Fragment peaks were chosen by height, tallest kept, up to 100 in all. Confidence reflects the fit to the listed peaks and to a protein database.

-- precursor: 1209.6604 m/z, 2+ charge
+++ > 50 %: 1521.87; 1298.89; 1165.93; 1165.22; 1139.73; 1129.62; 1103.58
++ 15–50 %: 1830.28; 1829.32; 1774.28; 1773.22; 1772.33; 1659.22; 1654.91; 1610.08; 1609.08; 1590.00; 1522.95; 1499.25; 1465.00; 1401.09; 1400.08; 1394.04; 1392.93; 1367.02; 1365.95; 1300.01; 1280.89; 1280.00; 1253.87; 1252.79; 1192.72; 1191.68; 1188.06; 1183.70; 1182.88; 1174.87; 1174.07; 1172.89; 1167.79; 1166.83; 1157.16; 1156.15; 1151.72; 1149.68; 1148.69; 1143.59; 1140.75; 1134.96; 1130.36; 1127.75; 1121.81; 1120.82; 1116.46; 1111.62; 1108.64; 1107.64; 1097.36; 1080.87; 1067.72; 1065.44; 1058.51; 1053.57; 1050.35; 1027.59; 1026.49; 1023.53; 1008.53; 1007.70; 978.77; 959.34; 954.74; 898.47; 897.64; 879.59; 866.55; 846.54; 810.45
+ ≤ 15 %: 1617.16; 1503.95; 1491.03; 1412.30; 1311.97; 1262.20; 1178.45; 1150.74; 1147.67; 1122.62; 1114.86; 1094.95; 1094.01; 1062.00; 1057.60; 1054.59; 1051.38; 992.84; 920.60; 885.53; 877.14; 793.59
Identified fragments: 1026.49 y9, 1139.73 y10 +L, 1252.79 y11 +L, 1365.95 y12 +L, 1465.00 y13 +V, 1521.87 y14 +G, 1609.08 y15 +S, 1103.58 y21^2+, 810.45 b8, 954.74 b10 +SG, 1053.57 b11 +V, 1280.00 b13 +LL, 1392.93 b14 +L, 1659.22 b16 +EH, 1772.33 b17 +L, 1829.32 b18 +G, 1065.44 b20^2+ +WN, 793.59 b8-NH3, 879.59 b9-H2O or y8-H2O, 897.64 y8 or b9, 1503.95 b15-H2O or y14-H2O, 1027.59 y9 M+1, 1054.59 b11 M+1, 1140.75 y10 M+1, 1253.87 y11 M+1, 1280.89 b13 M+1, 1367.02 y12 M+1, 1394.04 b14 M+1, 1522.95 y14 M+1, 1610.08 y15 M+1, 1773.22 b17 M+1, 1830.28 b18 M+1
Possible identities:
1) VNPSSVILSGVLLLEHLGWNEAA	99%
Precursor error: +4.5 ppm
Bond coverage: 12 of 22
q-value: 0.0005
Protein's organism: Bacillus subtilis
Neutral mass: 2417.306 Da
Specificity: one end was not made by the enzyme

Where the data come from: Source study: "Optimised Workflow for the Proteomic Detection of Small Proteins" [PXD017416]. Organism(s): Bacillus subtilis subsp. subtilis str. 168. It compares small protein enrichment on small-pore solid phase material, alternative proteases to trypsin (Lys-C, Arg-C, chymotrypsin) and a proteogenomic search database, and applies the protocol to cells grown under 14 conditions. Sample conditions: strain: 168 trp+; material: cells (intracellular proteins); extract: Lys-C digest; method: LTQ Orbitrap Elite, CID. Cleavage enzyme: trypsin. Fragmented by CID. MS2 resolution: low (0.5 m/z tolerance).